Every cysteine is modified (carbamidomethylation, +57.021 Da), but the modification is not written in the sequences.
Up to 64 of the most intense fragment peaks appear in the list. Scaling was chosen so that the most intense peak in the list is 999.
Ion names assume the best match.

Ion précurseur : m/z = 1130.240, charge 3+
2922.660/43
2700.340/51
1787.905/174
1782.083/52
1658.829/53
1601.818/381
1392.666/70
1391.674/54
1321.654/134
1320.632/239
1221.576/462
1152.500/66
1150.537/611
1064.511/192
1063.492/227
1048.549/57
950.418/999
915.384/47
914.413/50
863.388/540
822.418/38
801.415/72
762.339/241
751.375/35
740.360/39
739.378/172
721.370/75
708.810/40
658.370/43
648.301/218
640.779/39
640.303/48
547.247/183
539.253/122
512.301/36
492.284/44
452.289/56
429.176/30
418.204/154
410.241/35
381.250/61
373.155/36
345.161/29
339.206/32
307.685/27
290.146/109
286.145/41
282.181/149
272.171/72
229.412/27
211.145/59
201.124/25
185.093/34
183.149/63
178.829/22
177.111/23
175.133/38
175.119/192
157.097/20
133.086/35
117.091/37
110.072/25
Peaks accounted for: 110.07: H immonium; 175.12: y(1); 183.15: internal PI-28; 201.12: internal SL; 211.15: internal PI; 282.18: internal PIA; 290.15: y(2); 373.16: y(6)-17^2+; 381.25: internal PIAV; 410.24: internal QPIA; 418.20: y(3); 452.29: internal LLQP; 539.25: b(6); 547.25: y(4); 640.30: b(7); 648.30: y(5); 721.37: b(8)-18; 739.38: b(8); 762.34: y(6); 801.42: y(15)^2+; 822.42: b(9)-18; 863.39: y(7); 950.42: y(8); 1063.49: y(9); 1150.54: y(10); 1221.58: y(11); 1320.63: y(12); 1391.67: y(13); 1392.67: y(13) isotope; 1601.82: y(15); 1658.83: b(17)
Proposed peptide: GSGHSLTVTTGMTTTLLQPIAVASLSTNTEQDR as its M+1 isotope
Assignment confidence: leaning
Close rivals: GSGHSLTVTTGMTTTLLQ[Deamidated]PIAVASLSTNTEQDR, doubtful
The 1 Da shift has two readings: isotope or deamidation.
From protein: Protein FAM117B (FAM117B, Q6P1L5); Protein positions: 531-563

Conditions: The sample is from Homo sapiens. The digestion used trypsin. The fragmentation method was HCD.